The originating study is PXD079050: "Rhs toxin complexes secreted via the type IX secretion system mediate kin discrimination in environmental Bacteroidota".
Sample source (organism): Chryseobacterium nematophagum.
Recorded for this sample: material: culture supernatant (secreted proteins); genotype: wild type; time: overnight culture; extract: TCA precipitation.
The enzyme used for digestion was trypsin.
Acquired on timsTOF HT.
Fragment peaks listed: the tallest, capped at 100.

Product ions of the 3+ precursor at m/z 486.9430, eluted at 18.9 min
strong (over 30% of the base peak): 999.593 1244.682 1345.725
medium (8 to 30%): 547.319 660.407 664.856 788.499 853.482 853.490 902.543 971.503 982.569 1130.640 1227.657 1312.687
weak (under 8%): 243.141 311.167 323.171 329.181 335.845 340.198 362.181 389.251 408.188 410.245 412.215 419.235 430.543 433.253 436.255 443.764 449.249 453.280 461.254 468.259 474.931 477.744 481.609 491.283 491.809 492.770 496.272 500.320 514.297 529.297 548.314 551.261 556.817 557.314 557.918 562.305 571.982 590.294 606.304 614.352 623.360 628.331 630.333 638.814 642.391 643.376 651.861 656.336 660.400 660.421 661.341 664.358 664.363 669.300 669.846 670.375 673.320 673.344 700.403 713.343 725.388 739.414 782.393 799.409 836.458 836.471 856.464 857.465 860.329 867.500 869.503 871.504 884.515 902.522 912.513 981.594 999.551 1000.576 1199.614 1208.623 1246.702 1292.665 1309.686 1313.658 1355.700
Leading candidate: ITNMPNKLGTNKK
Conf.: confident
Other candidates: none found
Modifications: none
Elemental formula: C62H111N19O19S
Monoisotopic mass: 1457.8024 Da
Precursor mass error: +3.2 ppm
Share of listed intensity explained: 64%
Explained peaks:
| m/z | ion |
|---|---|
| 389.251 | y3+ |
| 547.319 | y5+ |
| 660.407 | y6+ |
| 788.499 | y7+ |
| 902.543 | y8+ |
| 999.593 | y9+ |
| 1130.640 | y10+ |
| 1244.682 | y11+ |
| 1345.725 | y12+ |
| 449.249 | y12+++ |
| 329.181 | b3+ |
| 799.409 | b7+ |
| 912.513 | b8+ |
| 1312.687 | b12+ |
| 642.391 | y6-H2O+ |
| 643.376 | y6-NH3+ |
| 884.515 | y8-H2O+ |
| 981.594 | y9-H2O+ |
| 982.569 | y9-NH3+ |
| 556.817 | y10-H2O++ |
| 557.314 | y10-NH3++ |
| 1227.657 | y11-NH3+ |
| 664.363 | y12-H2O++ |
| 664.856 | y12-NH3++ |
| 311.167 | b3-H2O+ |
| 782.393 | b7-NH3+ |
| 340.198 | int(PNK) |
| 453.280 | int(PNKL) |